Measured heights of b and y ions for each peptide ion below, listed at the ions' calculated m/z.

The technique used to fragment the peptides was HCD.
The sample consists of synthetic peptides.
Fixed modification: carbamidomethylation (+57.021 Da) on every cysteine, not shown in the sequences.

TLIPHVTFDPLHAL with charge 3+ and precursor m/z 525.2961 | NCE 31
132.102 20 y1
203.139 50 y2
215.139 839 b2
275.671 50 y5²⁺
281.671 40 b5²⁺
328.223 50 b3
331.205 30 b6²⁺
340.198 370 y3
453.282 30 y4
550.335 549 y5
562.335 50 b5
575.306 569 y10²⁺
623.833 999 y11²⁺
661.403 30 b6
665.362 110 y6
680.375 549 y12²⁺
736.917 80 y13²⁺
812.430 120 y7
913.478 330 y8
1012.546 230 y9
1024.546 30 b9
1149.605 80 y10
1246.658 50 y11

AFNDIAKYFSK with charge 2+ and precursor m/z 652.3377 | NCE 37
147.113 589 y1
219.113 999 b2
234.145 869 y2
333.156 160 b3
381.213 579 y3
448.183 500 b4
462.235 60 b8²⁺
486.263 130 y8²⁺
543.285 210 y9²⁺
544.277 949 y4
561.267 130 b5
616.819 100 y10²⁺
672.372 480 y5
743.409 949 y6
856.493 460 y7
923.462 120 b8
971.520 360 y8
1070.531 50 b9
1085.563 430 y9

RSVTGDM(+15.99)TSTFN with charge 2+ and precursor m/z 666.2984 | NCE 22
133.061 400 y1
280.129 959 y2
343.209 180 b3
381.177 140 y3
382.174 40 b7²⁺
432.698 130 b8²⁺
444.257 120 b4
468.209 100 y4
476.214 60 b9²⁺
501.278 40 b5
526.737 200 b10²⁺
569.257 170 y5
600.272 360 b11²⁺
616.305 90 b6
716.292 30 y6
763.340 190 b7
864.388 230 b8
888.340 40 y8
951.420 210 b9
989.388 100 y9
1052.468 999 b10
1199.536 330 b11

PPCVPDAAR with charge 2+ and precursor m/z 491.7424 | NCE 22
175.119 50 y1
195.113 40 b2
265.140 10 y5²⁺
317.193 350 y3
355.143 40 b3
394.690 50 y7²⁺
443.216 999 y8²⁺
454.212 90 b4
529.273 250 y5
628.341 70 y6
666.292 300 b6
788.372 120 y7
808.366 30 b8
885.425 140 y8